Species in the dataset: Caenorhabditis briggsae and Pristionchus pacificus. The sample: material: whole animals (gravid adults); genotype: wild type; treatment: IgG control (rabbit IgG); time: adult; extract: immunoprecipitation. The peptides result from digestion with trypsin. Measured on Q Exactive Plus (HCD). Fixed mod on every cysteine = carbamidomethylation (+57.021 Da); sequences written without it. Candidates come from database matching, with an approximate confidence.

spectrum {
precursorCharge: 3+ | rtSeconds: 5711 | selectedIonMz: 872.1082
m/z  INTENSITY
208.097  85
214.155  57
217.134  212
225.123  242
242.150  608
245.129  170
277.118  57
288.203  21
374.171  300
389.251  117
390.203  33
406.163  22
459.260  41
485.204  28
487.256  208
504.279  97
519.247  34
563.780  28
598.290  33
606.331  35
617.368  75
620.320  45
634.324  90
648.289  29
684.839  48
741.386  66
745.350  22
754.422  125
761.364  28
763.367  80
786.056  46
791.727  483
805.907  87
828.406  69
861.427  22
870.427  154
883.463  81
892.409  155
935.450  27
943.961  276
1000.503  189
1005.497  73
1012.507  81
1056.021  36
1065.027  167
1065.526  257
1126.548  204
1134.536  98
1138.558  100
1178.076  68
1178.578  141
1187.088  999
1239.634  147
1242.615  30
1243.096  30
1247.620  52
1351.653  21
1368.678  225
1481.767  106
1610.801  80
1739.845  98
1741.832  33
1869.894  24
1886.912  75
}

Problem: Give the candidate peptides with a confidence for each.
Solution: {"IQPFELFEEIELNEEHLDTLR": 0.99}

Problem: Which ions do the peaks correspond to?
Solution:
- 214.155: a2
- 217.134: int PF-CO
- 225.123: b2-NH3
- 242.150: b2
- 245.129: int PF
- 277.118: int FE
- 288.203: y2
- 374.171: int PFE
- 389.251: y3
- 390.203: int FEL
- 406.163: int FEE
- 487.256: y4-NH3
- 504.279: y4
- 519.247: int ELFE
- 563.780: y9(2+)
- 598.290: b5-NH3
- 617.368: y5
- 620.320: y10(2+)
- 634.324: int PFELF
- 684.839: y11(2+)
- 741.386: y12(2+)
- 754.422: y6
- 763.367: int PFELFE
- 791.727: y19(3+)
- 805.907: y13(2+)
- 861.427: y14-H2O(2+)
- 870.427: y14(2+)
- 883.463: y7
- 935.450: y15-NH3(2+)
- 943.961: y15(2+)
- 1000.503: y16(2+)
- 1012.507: y8
- 1056.021: b17(2+)
- 1065.027: y17(2+)
- 1065.526: y17(2+) 13C
- 1126.548: y9
- 1138.558: y18(2+)
- 1178.076: y19-H2O(2+)
- 1178.578: y19-NH3(2+)
- 1187.088: y19(2+)
- 1239.634: y10
- 1351.653: y11-NH3
- 1368.678: y11
- 1481.767: y12
- 1610.801: y13
- 1739.845: y14
- 1869.894: y15-NH3
- 1886.912: y15